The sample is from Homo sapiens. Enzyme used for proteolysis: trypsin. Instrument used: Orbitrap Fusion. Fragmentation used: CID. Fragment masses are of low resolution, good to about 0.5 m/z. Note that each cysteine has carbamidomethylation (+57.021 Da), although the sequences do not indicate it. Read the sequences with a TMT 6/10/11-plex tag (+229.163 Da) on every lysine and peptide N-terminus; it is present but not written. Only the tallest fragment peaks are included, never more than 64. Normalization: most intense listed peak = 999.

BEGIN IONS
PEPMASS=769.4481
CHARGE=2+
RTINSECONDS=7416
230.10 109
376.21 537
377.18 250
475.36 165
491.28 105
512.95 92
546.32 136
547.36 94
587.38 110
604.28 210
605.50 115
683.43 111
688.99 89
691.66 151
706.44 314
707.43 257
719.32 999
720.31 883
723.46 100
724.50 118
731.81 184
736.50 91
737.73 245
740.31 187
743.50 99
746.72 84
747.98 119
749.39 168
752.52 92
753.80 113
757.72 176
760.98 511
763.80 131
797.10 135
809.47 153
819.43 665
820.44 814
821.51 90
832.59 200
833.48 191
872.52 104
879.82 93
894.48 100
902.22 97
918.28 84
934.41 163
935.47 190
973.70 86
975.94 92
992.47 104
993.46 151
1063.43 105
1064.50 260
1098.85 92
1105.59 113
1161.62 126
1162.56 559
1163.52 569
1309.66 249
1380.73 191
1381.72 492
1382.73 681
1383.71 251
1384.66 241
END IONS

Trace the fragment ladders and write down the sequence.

For precursor m/z 769.4481 and charge 2+: neutral mass 1536.882 Da.

y series from the C-terminal end, starting value H2O + H+ (19.018):
y1 376.21: +357.19 = K(+229.16)
y2 475.36: +99.15 = V
y3 546.32: +70.96 = A
y4 706.44: +160.12 = C(+57.02)
y5 819.43: +112.99 = L/I
y6 934.41: +114.98 = D
y? 1161.62: +227.21 = a gap that could be A + R, or L/I + N, or Q + V
From: last y ion; to: whole peptide (MH+); difference: 376.27 = F with the terminal +229.16

From the N-terminus, the b series, with one proton (1.007) as its origin:
b1 377.18: +376.17 = F with the terminal +229.16
b? 491.28: +114.10 = perhaps N, or G + G
b? 604.28: +113.00 = L/I
b? 719.32: +115.04 = D
b? 992.47: +273.15 = a gap that could be C(+57.02) + L/I, or S + W
b? 1063.43: +70.96 = A
b? 1162.56: +99.13 = V
MH+ minus water minus the last b ion: 357.32 = K(+229.16)

From these steps alone: F(114.10 Da)LDLCAVK. L stands for leucine or isoleucine, which have the same mass.

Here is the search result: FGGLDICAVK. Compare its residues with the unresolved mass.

- GG: calculated 114.043, observed 114.10
Its calculated mass is 1536.874 Da, and the precursor gives 1536.882.

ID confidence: 0.99
Annotation: 376.21 y1, 475.36 y2, 546.32 y3, 706.44 y4, 819.43 y5, 934.41 y6, 1161.62 y9, 377.18 b1, 491.28 b3, 604.28 b4, 719.32 b5, 992.47 b7, 1063.43 b8, 1162.56 b9